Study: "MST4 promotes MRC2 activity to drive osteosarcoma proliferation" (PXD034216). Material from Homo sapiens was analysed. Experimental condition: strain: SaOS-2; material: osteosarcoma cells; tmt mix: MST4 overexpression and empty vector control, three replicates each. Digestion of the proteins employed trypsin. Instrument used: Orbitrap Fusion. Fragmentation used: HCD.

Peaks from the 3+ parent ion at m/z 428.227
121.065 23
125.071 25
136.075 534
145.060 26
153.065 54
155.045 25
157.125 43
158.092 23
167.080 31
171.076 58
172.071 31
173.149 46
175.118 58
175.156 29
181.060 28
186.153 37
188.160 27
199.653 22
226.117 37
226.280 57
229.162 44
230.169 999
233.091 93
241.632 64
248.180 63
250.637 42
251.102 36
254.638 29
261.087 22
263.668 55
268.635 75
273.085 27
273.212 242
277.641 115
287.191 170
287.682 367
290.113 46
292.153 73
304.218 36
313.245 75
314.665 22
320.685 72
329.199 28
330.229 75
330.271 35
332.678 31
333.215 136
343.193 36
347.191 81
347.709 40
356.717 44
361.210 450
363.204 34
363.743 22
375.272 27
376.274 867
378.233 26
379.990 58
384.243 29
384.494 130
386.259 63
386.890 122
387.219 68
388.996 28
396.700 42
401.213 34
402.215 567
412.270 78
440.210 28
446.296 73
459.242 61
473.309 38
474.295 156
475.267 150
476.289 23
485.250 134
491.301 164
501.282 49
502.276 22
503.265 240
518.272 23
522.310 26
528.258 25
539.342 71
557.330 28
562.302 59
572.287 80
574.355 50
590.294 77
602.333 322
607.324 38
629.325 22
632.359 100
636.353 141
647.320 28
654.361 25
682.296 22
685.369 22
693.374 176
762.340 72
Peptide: [TMT6plex]-GDTSGD[Dehydrated]YK[TMT6plex] [90%]
PTMs: a TMT 6/10/11-plex tag on the N-terminus, dehydration on D6 and a TMT 6/10/11-plex tag on K8
Calculated mass: 1281.6607 Da
Explained intensity: 45%
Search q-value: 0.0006
Taxon: Homo sapiens
Order taken from the database: none
Identified fragments: y1 376.27 | y2 539.34 | y3 636.35 | y4 693.37 | y4++ 347.19 | b1 287.19 | b2 402.22 | b3 503.27 | b4 590.29 | b5 647.32 | y2-NH3 522.31 | b3-H2O 485.25 | b4-H2O 572.29 | a3 475.27 | a4 562.30 | immonium Y 136.08 | tag ion 230.17